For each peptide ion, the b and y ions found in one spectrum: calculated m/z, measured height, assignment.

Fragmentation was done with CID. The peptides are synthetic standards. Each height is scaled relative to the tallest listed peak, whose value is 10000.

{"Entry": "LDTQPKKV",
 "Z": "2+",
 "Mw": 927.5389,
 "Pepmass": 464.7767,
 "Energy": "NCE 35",
 "ms2": [[229.118,2100,"b2"],[246.181,1801,"y2"],[330.166,800,"b3"],[342.190,1100,"b6(2+)"],[350.721,10000,"y6(2+)"],[374.276,300,"y3"],[406.237,1600,"b7(2+)"],[408.235,1899,"y7(2+)"],[458.225,300,"b4"],[471.329,3601,"y4"],[599.388,300,"y5"],[683.372,600,"b6"],[700.435,2700,"y6"],[811.467,1000,"b7"],[815.462,500,"y7"]]}

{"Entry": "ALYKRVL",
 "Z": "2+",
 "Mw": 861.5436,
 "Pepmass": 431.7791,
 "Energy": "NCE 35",
 "ms2": [[185.128,1100,"b2"],[316.698,600,"b5(2+)"],[339.719,10000,"y5(2+)"],[348.192,200,"b3"],[366.232,1000,"b6(2+)"],[387.271,1801,"y3"],[396.261,3101,"y6(2+)"],[515.366,3601,"y4"],[632.388,200,"b5"],[678.430,6802,"y5"]]}

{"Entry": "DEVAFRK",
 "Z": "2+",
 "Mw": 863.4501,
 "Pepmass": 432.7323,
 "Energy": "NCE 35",
 "ms2": [[147.113,300,"y1"],[245.077,7900,"b2"],[261.163,300,"y4(2+)"],[303.214,700,"y2"],[310.698,5898,"y5(2+)"],[344.145,1899,"b3"],[359.680,300,"b6(2+)"],[375.219,6001,"y6(2+)"],[415.182,1801,"b4"],[450.282,3201,"y3"],[521.319,10000,"y4"],[620.388,6201,"y5"],[718.352,800,"b6"]]}

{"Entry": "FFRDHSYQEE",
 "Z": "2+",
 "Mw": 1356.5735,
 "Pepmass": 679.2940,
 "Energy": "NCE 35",
 "ms2": [[395.685,200,"b6(2+)"],[405.162,500,"y3"],[451.245,500,"b3"],[477.217,1200,"b7(2+)"],[532.226,1200,"y8(2+)"],[541.246,5298,"b8(2+)"],[566.272,600,"b4"],[568.225,300,"y4"],[605.767,10000,"b9(2+)"],[655.257,1100,"y5"],[703.331,2100,"b5"],[790.363,800,"b6"],[792.316,800,"y6"],[907.343,300,"y7"],[953.426,2700,"b7"],[1081.485,1899,"b8"]]}

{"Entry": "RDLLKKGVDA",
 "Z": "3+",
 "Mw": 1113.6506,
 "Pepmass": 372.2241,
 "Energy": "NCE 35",
 "ms2": [[205.082,1395,"y2"],[249.655,116,"b4(2+)"],[272.135,5812,"b2"],[309.184,465,"y6(2+)"],[365.727,465,"y7(2+)"],[377.750,1046,"b6(2+)"],[385.219,3606,"b3"],[406.261,233,"b7(2+)"],[422.269,10000,"y8(2+)"],[455.795,6161,"b8(2+)"],[489.267,1163,"y5"],[498.303,1977,"b4"],[513.309,7324,"b9(2+)"],[617.362,1977,"y6"],[626.398,581,"b5"],[730.446,116,"y7"],[754.493,233,"b6"]]}

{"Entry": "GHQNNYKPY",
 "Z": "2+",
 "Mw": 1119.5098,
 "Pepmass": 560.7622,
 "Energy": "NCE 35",
 "ms2": [[195.088,300,"b2"],[279.134,9600,"y2"],[323.146,400,"b3"],[407.229,800,"y3"],[421.699,300,"b7(2+)"],[437.189,600,"b4"],[470.225,1600,"b8(2+)"],[532.251,900,"y8(2+)"],[551.232,4500,"b5"],[570.292,200,"y4"],[684.335,500,"y5"],[714.295,3601,"b6"],[798.378,900,"y6"],[842.390,10000,"b7"],[926.437,400,"y7"]]}